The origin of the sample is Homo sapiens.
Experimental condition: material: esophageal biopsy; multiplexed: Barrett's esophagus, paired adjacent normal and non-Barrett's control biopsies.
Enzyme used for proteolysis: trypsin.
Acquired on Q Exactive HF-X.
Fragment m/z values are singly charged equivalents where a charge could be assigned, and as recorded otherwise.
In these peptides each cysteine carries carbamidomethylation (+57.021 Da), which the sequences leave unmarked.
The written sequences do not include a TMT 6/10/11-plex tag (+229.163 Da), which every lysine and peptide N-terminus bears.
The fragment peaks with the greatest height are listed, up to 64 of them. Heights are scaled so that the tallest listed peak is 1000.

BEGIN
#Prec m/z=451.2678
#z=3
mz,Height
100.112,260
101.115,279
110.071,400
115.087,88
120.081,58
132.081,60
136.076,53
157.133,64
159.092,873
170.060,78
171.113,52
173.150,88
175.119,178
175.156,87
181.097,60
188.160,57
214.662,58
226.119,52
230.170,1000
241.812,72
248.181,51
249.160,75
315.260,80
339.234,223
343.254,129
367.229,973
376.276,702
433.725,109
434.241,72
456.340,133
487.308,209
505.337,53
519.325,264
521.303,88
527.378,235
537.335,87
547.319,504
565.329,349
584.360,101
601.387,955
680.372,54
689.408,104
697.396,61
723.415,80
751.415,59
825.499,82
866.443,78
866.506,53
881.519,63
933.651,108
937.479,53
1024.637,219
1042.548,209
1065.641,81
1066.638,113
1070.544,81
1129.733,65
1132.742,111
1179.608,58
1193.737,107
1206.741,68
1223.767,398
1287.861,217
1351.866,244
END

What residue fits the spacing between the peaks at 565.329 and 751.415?
The difference is 186.086, which corresponds to tryptophan (W), residue mass 186.079.

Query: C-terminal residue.
The residue is lysine (K).

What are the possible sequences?
HPTWPQK (confidence 85%)

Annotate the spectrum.
110.071	imm H
159.092	imm W
226.119	int(PQ)
230.170	cleaved tag
339.234	a1
367.229	b1
376.276	y1
487.308	y2-NH3
537.335	a3
547.319	b3-H2O
565.329	b3
584.360	y3-NH3
601.387	y3
723.415	a4
751.415	b4

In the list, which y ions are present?
y1 and y3.